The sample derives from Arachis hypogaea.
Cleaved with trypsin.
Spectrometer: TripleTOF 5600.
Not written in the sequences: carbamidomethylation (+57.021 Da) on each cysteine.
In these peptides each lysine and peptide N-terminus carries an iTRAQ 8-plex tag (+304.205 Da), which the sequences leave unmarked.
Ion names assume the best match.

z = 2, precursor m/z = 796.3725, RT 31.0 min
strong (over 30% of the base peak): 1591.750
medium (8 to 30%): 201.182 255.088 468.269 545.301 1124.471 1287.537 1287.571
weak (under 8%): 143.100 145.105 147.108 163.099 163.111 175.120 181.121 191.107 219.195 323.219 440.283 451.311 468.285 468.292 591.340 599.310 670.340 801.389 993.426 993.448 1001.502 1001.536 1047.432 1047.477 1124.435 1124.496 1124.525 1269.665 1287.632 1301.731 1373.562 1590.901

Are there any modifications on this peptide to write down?
No modification to report.

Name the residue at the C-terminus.
R (arginine).

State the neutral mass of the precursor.
1590.730 Da = 2 × (m/z − 1.00728).

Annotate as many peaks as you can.
175.120 y1; 545.301 y4; 993.448 y8; 1124.496 y9; 468.269 b1; 599.310 b2; 801.389 b4; 1047.477 b6; 440.283 a1; 1591.750 parent

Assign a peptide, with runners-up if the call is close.
YMAMMDLQER
Estimated confidence: 99%

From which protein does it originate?
ABC transporter G family member (Ahy_B08g094432, A0A444Y907), residues 1578 to 1587 (other genes whose proteins hold it: 6).

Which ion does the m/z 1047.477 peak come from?
The annotation at m/z 1047.477 is b6, which stands for the first 6 residues (YMAMMD), charge 1+.

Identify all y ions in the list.
y1, y4, y8 and y9.